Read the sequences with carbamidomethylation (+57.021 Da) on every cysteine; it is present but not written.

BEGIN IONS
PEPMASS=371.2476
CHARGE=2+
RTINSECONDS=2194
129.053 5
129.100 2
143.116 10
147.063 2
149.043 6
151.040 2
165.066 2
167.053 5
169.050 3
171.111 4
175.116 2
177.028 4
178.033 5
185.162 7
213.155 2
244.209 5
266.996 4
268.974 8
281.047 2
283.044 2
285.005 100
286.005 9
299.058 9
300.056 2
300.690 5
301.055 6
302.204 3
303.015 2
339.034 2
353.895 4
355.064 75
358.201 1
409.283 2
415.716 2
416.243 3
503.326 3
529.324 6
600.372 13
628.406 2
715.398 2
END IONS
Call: LVNLGIL
Reliability: high, 90%
Alternatives: -
Molecular formula: C35H64N8O9; Calculated monoisotopic mass: 740.4796 Da; Cleavages seen: 3 of 6; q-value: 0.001; Protein: Uncharacterized protein (Q0WLZ3); Protein positions: 31-37; Taxon: Arabidopsis thaliana
Annotation: a2 185.162 | y3 302.204 | y5 529.324 | y6 628.406

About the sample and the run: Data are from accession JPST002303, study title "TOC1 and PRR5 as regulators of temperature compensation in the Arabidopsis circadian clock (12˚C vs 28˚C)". The sample is from Arabidopsis thaliana. Digestion enzyme: trypsin. MS/MS on Orbitrap Exploris 480, fragmentation by HCD.